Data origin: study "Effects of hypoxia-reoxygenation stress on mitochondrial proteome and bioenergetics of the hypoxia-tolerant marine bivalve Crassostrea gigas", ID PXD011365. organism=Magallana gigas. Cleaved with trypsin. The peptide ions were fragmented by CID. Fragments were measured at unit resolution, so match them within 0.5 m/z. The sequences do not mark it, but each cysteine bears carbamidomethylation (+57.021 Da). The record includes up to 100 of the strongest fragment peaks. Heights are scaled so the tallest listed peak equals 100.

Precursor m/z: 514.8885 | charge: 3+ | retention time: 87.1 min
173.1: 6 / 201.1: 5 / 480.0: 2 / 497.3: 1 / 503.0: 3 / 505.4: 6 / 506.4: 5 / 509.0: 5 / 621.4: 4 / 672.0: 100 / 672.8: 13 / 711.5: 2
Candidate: SITDDMHEEFYR (0.90)
Elemental formula: C66H95N17O24S | Precursor error: -1.3 ppm | Intensity explained: 79% | Bond coverage: 2 of 11 | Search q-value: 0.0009
Assignments:
621.4 y9 2+
672.0 y10 2+
201.1 b2
173.1 a2
509.0 precursor-H2O 3+